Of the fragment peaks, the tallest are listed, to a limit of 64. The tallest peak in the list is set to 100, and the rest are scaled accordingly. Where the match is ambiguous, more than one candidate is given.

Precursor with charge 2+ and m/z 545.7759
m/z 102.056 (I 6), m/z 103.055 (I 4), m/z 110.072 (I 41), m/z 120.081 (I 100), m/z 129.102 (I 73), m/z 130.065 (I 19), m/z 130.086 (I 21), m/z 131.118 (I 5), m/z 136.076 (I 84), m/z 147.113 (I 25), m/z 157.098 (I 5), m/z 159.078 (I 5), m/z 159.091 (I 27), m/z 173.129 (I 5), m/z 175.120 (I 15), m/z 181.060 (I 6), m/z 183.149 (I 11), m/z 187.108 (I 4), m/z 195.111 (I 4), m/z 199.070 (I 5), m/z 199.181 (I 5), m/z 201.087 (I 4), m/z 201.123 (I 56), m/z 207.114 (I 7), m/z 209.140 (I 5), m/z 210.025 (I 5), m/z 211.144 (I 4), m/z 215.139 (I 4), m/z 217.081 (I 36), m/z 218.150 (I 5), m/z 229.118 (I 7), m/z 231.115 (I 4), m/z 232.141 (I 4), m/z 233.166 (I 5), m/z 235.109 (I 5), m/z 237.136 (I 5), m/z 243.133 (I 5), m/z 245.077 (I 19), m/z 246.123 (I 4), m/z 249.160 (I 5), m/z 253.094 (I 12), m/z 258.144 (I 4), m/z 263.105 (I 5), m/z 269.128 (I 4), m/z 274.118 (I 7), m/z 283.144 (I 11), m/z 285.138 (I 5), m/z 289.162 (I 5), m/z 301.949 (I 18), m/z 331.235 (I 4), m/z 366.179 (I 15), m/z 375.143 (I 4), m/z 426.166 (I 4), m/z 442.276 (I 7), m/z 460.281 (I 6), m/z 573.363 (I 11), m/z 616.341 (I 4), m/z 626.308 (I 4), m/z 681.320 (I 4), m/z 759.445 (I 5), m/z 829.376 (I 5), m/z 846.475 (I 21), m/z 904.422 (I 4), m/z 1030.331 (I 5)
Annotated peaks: 147.113: y1 +K | 218.150: y2 +A | 331.235: y3 +I | 460.281: y4 +E | 573.363: y5 +I | 759.445: y6 +W | 846.475: y7 +S | 245.077: b2 +DE | 129.102: y1-H2O | 130.086: y1-NH3 | 201.123: y2-NH3 | 217.081: a2 | 102.056: imm E | 159.091: imm W
Assignment: DESWIEIAK - 0.99
Mods: none | Molecular formula: C49H75N11O17 | Mass error: +2.8 ppm | Backbone bonds with an ion: 7 of 8 | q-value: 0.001 | Measured neutral mass: 1089.537 Da

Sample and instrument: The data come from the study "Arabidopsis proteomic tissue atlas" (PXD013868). The sample derives from Arabidopsis thaliana. Recorded for this sample: strain: Columbia-0; genotype: wild type. The proteins were cleaved with trypsin. Data were collected with HCD fragmentation on Q Exactive HF.